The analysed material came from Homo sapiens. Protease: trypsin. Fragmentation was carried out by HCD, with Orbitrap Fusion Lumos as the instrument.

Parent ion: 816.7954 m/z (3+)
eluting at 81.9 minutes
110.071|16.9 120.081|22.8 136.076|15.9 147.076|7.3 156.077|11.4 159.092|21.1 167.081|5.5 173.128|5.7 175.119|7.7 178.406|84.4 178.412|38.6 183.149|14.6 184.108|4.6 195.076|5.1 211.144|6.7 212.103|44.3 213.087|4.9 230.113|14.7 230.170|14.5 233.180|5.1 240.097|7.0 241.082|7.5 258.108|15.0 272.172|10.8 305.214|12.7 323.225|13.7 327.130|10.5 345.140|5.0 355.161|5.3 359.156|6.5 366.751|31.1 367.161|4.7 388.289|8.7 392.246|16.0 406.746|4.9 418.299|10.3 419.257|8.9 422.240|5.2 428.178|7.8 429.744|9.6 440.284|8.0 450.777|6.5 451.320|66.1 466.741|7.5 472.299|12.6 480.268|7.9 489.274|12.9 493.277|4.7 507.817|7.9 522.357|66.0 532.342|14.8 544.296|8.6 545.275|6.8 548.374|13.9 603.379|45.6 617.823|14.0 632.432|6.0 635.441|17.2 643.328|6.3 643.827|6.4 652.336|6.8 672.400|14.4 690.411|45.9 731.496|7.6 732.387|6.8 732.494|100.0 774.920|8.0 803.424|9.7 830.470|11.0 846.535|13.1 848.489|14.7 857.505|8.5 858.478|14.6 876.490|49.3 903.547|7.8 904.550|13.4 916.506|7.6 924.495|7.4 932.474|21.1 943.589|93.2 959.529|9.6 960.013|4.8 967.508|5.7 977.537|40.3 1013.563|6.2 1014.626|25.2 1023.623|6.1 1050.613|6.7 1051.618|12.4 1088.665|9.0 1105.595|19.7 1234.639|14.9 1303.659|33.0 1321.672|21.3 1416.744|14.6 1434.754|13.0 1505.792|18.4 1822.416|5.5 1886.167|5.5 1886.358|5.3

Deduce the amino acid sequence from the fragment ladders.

A neutral mass of 2447.364 Da follows from the precursor at m/z 816.7954 with charge 3+.

Start at 19.018 (water plus a proton) and follow the y series from the C-terminus:
y1 451.320: +432.302 = K(+304.21)
y2 522.357: +71.037 = A
y3 635.441: +113.084 = L/I
y4 732.494: +97.053 = P
y5 846.535: +114.041 = N
y6 943.589: +97.054 = P
y7 1014.626: +71.037 = A
The whole peptide (MH+) lies 1433.75 above the last y ion, matching an unread stretch

The b-ion series, read from the N-terminus, with a start of 1.007 (one proton):
b1 419.257: +418.250 = N with the terminal +304.21
b2 532.342: +113.085 = L/I
b3 603.379: +71.037 = A
b4 690.411: +87.032 = S
b5 876.490: +186.079 = W
b6 977.537: +101.047 = T
b7 1105.595: +128.058 = Q
b8 1234.639: +129.044 = E
b9 1321.672: +87.033 = S
b10 1434.754: +113.082 = L/I
b11 1505.792: +71.038 = A

Calculated mass 2447.367 Da; matched peptide (+304.21)-NLASWTQESIAPNPLAK(+304.21). These steps cannot tell L from I.

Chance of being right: 99%
Ion assignments:
ion	m/z
y4	732.494
y6	943.589
y1	451.320
y2	522.357
b5	876.490
b4	690.411
b3	603.379
int PN	212.103
b6	977.537
b9-H2O	1303.659
y4++	366.751
y7	1014.626
b9	1321.672
immonium W	159.092
b7	1105.595
b11	1505.792
y3	635.441
int QE	258.108
b8	1234.639
b2	532.342
int TQ	230.113
int PL-CO	183.149
b10-H2O	1416.744
b5-H2O	858.478
y10++	672.400
y5	846.535
b10	1434.754
whole tag	305.214
y6++	472.299
int QES-H2O	327.130
b6-H2O	959.529
b1	419.257
y7++	507.817
int QE-H2O	240.097
int PL	211.144
int TQE	359.156
int PNPL	422.240
int QES	345.140
int PNPLA	493.277
int PN-CO	184.108